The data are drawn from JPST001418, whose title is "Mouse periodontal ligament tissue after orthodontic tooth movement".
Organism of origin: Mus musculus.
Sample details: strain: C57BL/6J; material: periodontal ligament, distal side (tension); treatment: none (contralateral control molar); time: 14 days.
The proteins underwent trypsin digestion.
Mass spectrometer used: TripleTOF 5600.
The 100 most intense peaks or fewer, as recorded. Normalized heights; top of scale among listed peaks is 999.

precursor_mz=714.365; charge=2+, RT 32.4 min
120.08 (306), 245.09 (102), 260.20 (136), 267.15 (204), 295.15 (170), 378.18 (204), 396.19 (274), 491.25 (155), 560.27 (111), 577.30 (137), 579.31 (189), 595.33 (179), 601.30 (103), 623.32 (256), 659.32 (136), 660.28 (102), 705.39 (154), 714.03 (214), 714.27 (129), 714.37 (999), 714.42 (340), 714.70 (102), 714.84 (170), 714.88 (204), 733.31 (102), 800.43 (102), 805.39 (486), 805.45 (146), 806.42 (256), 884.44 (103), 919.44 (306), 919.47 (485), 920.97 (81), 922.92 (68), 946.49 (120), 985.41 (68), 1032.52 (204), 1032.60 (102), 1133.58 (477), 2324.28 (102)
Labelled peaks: y2+ (260.20) | y5+ (579.31) | y7+ (805.39) | y8+ (919.44) | y9+ (1032.52) | y10+ (1133.58) | b2+ (295.15) | b3+ (396.19) | b5+ (623.32) | b3-H2O+ (378.18) | b4-H2O+ (491.25) | a2+ (267.15) | imm F (120.08)
Candidates, best first:
* FFTINPEDGFIK (almost certain, 99%)
Modified residues: none | Elemental formula: C69H98N14O19 | Calculated monoisotopic mass: 1426.7133 Da | Matched intensity: 41% | Backbone bonds with an ion: 6 of 11 | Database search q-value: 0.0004